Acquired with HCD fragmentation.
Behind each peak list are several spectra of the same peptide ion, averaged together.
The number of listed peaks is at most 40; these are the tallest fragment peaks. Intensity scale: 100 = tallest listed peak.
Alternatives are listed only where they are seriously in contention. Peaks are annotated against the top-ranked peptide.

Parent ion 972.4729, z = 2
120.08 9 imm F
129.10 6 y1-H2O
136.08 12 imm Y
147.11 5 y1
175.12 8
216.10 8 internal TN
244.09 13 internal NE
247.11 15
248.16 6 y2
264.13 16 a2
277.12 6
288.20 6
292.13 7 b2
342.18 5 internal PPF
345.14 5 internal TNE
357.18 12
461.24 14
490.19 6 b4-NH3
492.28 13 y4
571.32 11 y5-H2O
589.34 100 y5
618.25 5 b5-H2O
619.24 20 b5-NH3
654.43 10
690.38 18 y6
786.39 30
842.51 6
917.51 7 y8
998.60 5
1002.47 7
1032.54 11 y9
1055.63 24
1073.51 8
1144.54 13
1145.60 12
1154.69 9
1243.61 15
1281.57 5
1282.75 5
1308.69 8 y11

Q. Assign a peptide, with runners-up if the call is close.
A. QYTNEYLDNITPPFTK
Posterior probability: 99%
Runners-up: none close

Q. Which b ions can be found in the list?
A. b2.